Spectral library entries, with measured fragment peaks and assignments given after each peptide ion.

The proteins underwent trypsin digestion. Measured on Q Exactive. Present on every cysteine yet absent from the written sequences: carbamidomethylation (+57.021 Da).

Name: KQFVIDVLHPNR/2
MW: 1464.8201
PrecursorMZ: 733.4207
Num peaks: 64
169.134 24
171.113 23
175.119 69 y1
180.102 20
183.113 20
185.165 31
187.144 20
191.086 25
197.129 27
201.123 42
213.160 18
215.140 28
219.081 35
226.119 19
229.117 25
239.151 25 b2-H2O
240.134 45 b2-NH3
244.093 23
246.157 23
247.109 18
250.119 30
251.150 20
257.161 18 b2
261.157 22
281.124 25
298.151 73
316.096 18
318.148 43
336.123 46
351.202 21
366.180 30
373.211 32
386.214 70 y3
389.149 22
405.181 20
407.160 79
478.232 24
488.219 22
495.218 28
496.277 19
506.230 46
512.286 32
523.282 34
608.304 22
636.358 27 y5
641.329 28
679.340 20
735.433 44 y6
754.408 24
783.371 41
787.382 38
790.406 22
807.435 18
825.455 51
850.465 56
851.453 18
924.517 65
963.539 75 y8
994.483 20
1023.595 31
1062.606 45 y9
1190.610 26
1209.677 100 y10
1337.734 22 y11
Confidence in the match: very high

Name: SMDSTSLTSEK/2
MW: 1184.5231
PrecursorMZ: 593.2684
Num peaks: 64
157.061 7
159.092 8
171.077 10
175.119 17
183.113 8 SL-H2O internal
185.057 8 DS-H2O internal
187.144 10 LT-CO internal
191.085 100 a2
199.181 14
201.069 7 b2-H2O
201.124 31 SL internal
202.082 47
203.066 7 DS internal
211.108 6
215.139 7 LT internal
216.098 8
219.080 33 b2
219.149 9
226.083 6
228.135 10
229.119 8
230.114 6
235.119 10
244.093 14
246.157 6
247.075 8 MD internal
249.161 6
258.145 10 y2-H2O
272.172 6
276.155 10 y2
301.151 20
334.107 17 b3
363.188 24 y3
373.135 10
376.219 8
401.218 13
419.192 6
464.236 28 y4
514.304 6
545.270 6
561.272 7
577.323 10 y5
603.289 19
610.331 45
632.314 7
664.352 23 y6
723.420 8
730.373 16
731.394 6
765.402 17 y7
809.372 7
834.391 8
852.432 34 y8
858.429 7
886.486 12
892.404 7
931.437 6
938.462 6
942.434 8
949.452 12 y9-H2O
959.467 29
967.459 86 y9
980.482 13
1072.513 7
Confidence in the match: very high

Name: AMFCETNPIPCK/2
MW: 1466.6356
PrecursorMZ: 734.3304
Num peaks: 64
157.134 3
165.103 8
175.090 16 a2
175.119 5
183.150 5 PI-CO internal
187.145 4
199.181 4
201.124 3
203.085 15 b2
211.144 2 PI internal
215.140 3
216.098 3 TN internal
221.129 3
227.176 3
230.077 4
230.096 5 PC-CO internal
235.144 3
258.091 21 PC internal
260.197 2
263.140 2
266.150 3
276.103 3
280.113 2 FC-CO internal
289.133 2 y2-H2O
290.081 5 CE internal
291.080 2
305.130 2
307.144 17 y2
308.107 8 FC internal
313.188 2
325.188 2 NPI internal
343.163 5
346.143 2
350.154 4 b3
373.118 3 CET-H2O internal
386.187 3 y3-H2O
391.127 3 CET internal
404.197 100 y3
406.195 2
437.149 3 FCE internal
505.171 4 CETN internal
614.335 11 y5
616.310 4
635.339 2
652.234 2
715.307 3
721.348 3
722.376 2
728.382 4 y6
820.433 2
826.445 7
827.459 3
829.425 8 y7
885.503 2
958.471 9 y8
967.484 3
1025.499 2
1036.598 3
1037.589 2
1038.520 3
1118.499 10 y9
1185.629 2
1242.564 2
1265.572 6 y10
Confidence in the match: very high

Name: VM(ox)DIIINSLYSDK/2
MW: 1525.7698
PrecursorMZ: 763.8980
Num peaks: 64
155.118 19
159.092 18
166.087 78
171.113 17
171.149 39
173.129 34
175.120 58
183.113 29 b2-CH4SO
185.165 30
187.144 18
197.129 19
199.145 19
199.181 41
201.124 46
213.087 19
213.160 19
215.139 28
217.083 19
226.083 30
227.176 35
228.135 17
229.117 18
243.133 21
244.093 84
246.157 16
247.112 53 b2
262.103 25
262.140 17 y2
263.071 27
272.174 17
276.134 32
284.125 27
288.204 21
315.168 18 INS internal
329.183 22
339.167 16
347.194 19
349.173 19 y3
355.163 19
357.178 51
362.138 83 b3
375.186 17
376.153 26 M(ox)DI internal
431.236 28
447.229 30 a4
475.222 22 b4
512.237 34 y4
560.279 25
662.292 27
673.364 40
712.352 18 y6
826.396 38 y7
836.429 34
923.461 55
925.439 23
939.481 53 y8
1003.532 44
1020.481 29
1037.503 100
1052.570 56 y9
1133.573 20
1150.588 73
1280.682 40 y11
1326.599 19
Confidence in the match: very high

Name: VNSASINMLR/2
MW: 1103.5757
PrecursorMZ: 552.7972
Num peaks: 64
157.061 4
158.093 4 y1-NH3
159.077 4 SA internal
159.092 7
169.097 21
170.060 5
173.129 6 SI-CO internal
174.087 6 NS-CO internal
175.119 30 y1
184.072 4 NS-H2O internal
186.124 10 a2
187.144 4
197.092 21 b2-NH3
201.123 6 SI internal
202.083 12 NS internal
214.119 39 b2
217.137 3 ML-CO internal
228.098 7
228.134 4 IN internal
235.144 7
245.131 3 ML internal
246.088 3
249.160 8
255.110 5 NSA-H2O internal
256.130 5
266.113 5
271.177 7 y2-NH3
273.121 5 NSA internal
283.140 19 b3-H2O
284.122 7 b3-NH3
288.203 7 y2
298.118 3
301.151 13 b3
309.156 5
313.188 4
315.170 7
325.116 3
327.167 16
342.143 4
354.178 3 b4-H2O
359.173 5 INM internal
419.245 9 y3
473.289 4
516.262 8 y4-NH3
533.288 37 y4
535.282 3
586.369 4
627.362 3
646.372 27 y5
691.361 4
716.382 4 y6-NH3
726.436 5
733.404 94 y6
790.423 3
804.441 41 y7
828.472 8
873.461 6 y8-H2O
891.473 100 y8
901.461 7
987.509 4 y9-H2O
988.494 10 y9-NH3
1005.516 26 y9
1014.602 4
1016.471 4
Confidence in the match: very high